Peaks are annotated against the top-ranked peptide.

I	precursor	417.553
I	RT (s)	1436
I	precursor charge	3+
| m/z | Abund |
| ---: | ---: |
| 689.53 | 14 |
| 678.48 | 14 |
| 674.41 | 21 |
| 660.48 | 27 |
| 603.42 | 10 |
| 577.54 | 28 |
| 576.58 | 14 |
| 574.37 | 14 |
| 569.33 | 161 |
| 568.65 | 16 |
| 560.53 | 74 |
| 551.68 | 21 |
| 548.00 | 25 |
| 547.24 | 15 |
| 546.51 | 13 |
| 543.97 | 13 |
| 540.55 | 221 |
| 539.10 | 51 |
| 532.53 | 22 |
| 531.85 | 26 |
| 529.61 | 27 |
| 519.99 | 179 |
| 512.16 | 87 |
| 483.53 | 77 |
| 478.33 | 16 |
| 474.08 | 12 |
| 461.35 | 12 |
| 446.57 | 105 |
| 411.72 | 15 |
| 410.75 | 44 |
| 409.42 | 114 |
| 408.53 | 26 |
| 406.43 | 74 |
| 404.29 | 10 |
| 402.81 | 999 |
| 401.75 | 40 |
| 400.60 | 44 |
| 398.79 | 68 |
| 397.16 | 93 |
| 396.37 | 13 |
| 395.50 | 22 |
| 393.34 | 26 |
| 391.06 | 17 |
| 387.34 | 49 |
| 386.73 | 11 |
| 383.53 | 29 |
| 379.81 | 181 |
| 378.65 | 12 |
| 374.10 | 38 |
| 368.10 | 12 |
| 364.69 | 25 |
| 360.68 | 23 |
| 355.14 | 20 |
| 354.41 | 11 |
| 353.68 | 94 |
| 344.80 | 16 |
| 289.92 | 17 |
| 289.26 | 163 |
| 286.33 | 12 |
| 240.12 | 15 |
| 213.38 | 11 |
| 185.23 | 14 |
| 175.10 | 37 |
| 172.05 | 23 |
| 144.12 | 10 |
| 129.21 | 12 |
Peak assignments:
m/z 175.10: y1+
m/z 577.54: y4+
m/z 289.26: y4++
m/z 353.68: y5++
m/z 483.53: y7++
m/z 540.55: y8++
m/z 379.81: y9+++
m/z 172.05: b2+
m/z 674.41: b6+
m/z 387.34: b7++
Putative IDs:
  (cam)-GGNMKEVFRR (0.80)
  anything else (0.20)

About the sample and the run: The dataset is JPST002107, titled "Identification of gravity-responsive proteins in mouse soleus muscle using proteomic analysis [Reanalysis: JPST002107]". This sample is of Mus musculus origin. The digesting enzyme was trypsin. Which instrument and fragmentation? LTQ Orbitrap Elite and CID. Fragment tolerance: 0.5 m/z.